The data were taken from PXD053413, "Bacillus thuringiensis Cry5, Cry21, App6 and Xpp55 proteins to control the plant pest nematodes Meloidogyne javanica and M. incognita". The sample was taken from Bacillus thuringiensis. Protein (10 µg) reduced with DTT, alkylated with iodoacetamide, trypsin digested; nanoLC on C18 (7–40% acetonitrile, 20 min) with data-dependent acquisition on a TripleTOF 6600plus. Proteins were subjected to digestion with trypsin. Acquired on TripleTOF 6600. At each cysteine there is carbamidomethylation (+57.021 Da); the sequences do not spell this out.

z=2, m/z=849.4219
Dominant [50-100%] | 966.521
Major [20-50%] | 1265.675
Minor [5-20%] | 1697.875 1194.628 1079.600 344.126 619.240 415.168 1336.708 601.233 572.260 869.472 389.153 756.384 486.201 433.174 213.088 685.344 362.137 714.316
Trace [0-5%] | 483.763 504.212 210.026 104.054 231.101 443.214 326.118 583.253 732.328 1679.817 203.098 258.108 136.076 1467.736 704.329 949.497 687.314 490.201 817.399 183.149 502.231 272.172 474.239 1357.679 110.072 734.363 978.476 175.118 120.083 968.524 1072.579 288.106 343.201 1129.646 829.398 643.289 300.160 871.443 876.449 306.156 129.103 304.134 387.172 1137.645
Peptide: ETMAADIPLAIEHMR [firm, 99%]
PTMs: none
Elemental formula: C72H120N20O23S2
Monoisotopic mass: 1696.8277 Da
Precursor error: +0.9 ppm
Residues the ladder does not order: E1-T2
Peak identities:
175.118,y1
306.156,y2
443.214,y3
572.260,y4
685.344,y5
756.384,y6
869.472,y7
966.521,y8
483.763,y8++
1079.600,y9
1194.628,y10
1265.675,y11
1336.708,y12
1467.736,y13
734.363,y13++
231.101,b2
362.137,b3
433.174,b4
504.212,b5
619.240,b6
732.328,b7
949.497,y8-NH3
213.088,b2-H2O
344.126,b3-H2O
415.168,b4-H2O
486.201,b5-H2O
601.233,b6-H2O
714.316,b7-H2O
704.329,a7
258.108,internal AAD
304.134,internal TMA
104.054,imm M
110.072,imm H